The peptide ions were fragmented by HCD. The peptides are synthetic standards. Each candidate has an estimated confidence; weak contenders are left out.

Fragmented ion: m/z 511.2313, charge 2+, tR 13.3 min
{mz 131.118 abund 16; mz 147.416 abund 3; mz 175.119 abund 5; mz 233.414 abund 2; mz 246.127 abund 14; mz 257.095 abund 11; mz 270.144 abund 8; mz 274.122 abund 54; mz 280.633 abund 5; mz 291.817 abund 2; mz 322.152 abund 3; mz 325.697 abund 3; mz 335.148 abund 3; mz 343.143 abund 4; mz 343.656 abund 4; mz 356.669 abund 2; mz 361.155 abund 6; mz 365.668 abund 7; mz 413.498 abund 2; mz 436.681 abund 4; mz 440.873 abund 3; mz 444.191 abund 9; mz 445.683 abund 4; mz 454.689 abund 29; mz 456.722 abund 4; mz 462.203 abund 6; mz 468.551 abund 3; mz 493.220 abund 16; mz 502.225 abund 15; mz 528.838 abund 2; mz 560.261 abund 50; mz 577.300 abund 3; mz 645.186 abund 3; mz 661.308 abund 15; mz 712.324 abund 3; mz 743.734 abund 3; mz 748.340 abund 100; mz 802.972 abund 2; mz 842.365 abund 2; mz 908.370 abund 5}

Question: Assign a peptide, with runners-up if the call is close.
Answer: LC(cam)STPQC(cam)R (confidence 99%)

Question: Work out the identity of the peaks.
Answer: y1 (175.119), a2 (246.127), b2 (274.122), y4++ (280.633), y5-H2O++ (322.152), y2 (335.148), b3-H2O (343.143), b3 (361.155), y6-H2O++ (365.668), b4-H2O (444.191), y7-H2O++ (445.683), y7++ (454.689), b4 (462.203), precursor-H2O++ (502.225), y4 (560.261), y5 (661.308), y6 (748.340), y7 (908.370)